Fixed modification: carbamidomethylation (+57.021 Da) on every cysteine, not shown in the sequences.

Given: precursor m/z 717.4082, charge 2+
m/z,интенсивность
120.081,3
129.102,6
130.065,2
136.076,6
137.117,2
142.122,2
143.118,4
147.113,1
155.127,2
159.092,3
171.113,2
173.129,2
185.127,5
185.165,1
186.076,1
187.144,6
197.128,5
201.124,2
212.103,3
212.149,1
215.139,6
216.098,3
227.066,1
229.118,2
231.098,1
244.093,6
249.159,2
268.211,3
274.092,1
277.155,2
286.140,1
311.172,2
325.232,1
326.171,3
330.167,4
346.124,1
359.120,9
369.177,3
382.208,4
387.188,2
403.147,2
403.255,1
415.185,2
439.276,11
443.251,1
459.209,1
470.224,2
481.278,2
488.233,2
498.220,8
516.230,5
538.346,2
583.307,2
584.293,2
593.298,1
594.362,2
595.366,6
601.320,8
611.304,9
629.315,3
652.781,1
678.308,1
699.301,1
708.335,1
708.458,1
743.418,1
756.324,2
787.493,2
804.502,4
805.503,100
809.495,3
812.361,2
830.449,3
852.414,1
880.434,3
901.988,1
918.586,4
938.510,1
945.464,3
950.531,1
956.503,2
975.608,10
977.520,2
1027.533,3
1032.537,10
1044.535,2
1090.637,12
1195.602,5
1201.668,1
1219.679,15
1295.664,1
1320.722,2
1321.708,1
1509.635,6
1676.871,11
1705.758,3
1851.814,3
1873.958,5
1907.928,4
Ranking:
1. LTEDGLPLGVNLGK[Label:13C(6)15N(2)] | near certain
Elemental formula: C57[13C]6H108N14[15N]2O21; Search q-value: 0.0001; Protein match: Dihydroorotate dehydrogenase (quinone), mitochondrial (DHODH, Q02127); Protein positions: 170-183; Taxon: Homo sapiens; Neutral mass: 1432.802 Da
Interpreted peaks:
137.117	y1-18
143.118	internal GL-28
155.127	y1
171.113	internal GL
187.144	a2
197.128	b2-18
212.149	y2
215.139	b2
231.098	internal TE
286.140	internal DGL
325.232	y3
326.171	b3-18
346.124	internal TED
403.147	internal TEDG
403.255	y8^2
415.185	internal EDGL
439.276	y4
459.209	b4
481.278	internal PLGVN
488.233	a5
498.220	b5-18
516.230	b5
538.346	y5
594.362	internal PLGVNL
595.366	y6
601.320	a6
611.304	b6-18
629.315	b6
805.503	y8
918.586	y9
975.608	y10
1090.637	y11
1201.668	y12-18
1219.679	y12
1320.722	y13

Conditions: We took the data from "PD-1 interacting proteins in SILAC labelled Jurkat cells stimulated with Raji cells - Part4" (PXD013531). Biological source: Homo sapiens. Jurkat-PD-1-OST cells mixed with SILAC heavy (Lys8/Arg10) Raji cells plus SEE, lysed in n-dodecyl-β-maltoside, Strep-Tactin affinity purification, trypsin digestion; Orbitrap Fusion Lumos HCD data-dependent acquisition. Sample conditions: strain: Jurkat T cells with heavy-labelled Raji B cells; material: PD-1-OST affinity-purified complexes from cell lysate; extract: Strep-Tactin affinity purification. Protease: trypsin. Source instrument: Orbitrap Fusion Lumos. Fragments with a clear isotope pattern were recalculated as singly charged ions.